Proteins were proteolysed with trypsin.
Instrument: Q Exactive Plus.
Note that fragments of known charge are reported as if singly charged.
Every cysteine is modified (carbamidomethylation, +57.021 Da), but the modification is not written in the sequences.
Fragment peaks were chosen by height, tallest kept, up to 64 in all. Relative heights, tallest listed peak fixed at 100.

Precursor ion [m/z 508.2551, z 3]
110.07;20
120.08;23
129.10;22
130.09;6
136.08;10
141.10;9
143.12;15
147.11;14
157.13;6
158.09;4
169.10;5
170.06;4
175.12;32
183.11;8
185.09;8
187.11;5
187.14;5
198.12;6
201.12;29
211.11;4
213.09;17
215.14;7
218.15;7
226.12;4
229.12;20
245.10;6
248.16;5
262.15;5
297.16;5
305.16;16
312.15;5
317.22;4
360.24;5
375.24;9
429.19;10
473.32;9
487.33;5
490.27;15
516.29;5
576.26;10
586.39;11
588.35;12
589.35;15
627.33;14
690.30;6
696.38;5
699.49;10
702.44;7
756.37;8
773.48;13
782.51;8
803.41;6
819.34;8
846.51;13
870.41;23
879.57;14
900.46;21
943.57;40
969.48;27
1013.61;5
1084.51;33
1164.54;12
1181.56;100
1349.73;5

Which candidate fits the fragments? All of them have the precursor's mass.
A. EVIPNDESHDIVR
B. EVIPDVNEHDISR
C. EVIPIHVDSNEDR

Candidate B, EVIPDVNEHDISR.

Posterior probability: 0.99
Peak identities: 110.07: imm. H, 158.09: y1-NH3, 175.12: y1, 185.09: internal PD-CO, 201.12: a2, 211.11: b2-H2O, 213.09: internal PD, 229.12: b2, 262.15: y2, 305.16: y5-H2O++, 312.15: internal PDV, 375.24: y3, 490.27: y4, 627.33: y5, 756.37: y6, 870.41: y7, 969.48: y8, 1084.51: y9, 1164.54: y10-NH3, 1181.56: y10